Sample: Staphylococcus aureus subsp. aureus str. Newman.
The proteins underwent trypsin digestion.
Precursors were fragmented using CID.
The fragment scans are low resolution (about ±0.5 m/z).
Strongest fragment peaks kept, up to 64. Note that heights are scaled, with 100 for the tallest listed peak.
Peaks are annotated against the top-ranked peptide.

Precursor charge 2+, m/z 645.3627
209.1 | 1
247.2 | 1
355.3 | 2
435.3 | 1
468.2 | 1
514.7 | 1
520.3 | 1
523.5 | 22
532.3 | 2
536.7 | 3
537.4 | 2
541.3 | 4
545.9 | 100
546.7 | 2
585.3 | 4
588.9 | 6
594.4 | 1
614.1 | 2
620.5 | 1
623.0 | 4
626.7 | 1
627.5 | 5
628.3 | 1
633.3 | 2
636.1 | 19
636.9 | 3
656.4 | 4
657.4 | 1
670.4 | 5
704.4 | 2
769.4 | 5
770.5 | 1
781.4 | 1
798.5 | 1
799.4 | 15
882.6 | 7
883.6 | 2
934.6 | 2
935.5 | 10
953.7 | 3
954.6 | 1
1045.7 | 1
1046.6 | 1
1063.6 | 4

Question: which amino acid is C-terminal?
Arginine [R].

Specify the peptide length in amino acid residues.
10 residues.

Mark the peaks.
mz,ion
541.3,y4
670.4,y5 +E
799.4,y6 +E
935.5,y7 +K(+8.01)
1063.6,y8 +Q
532.3,y8^2
588.9,y9^2 +L
523.5,y8-H2O^2 or y4-H2O
636.1,precursor-H2O^2

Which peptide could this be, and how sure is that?
LLQK(+8.01)EENLER(+10.01)
Estimated confidence: 99%

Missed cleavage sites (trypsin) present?
Missed sites: 0.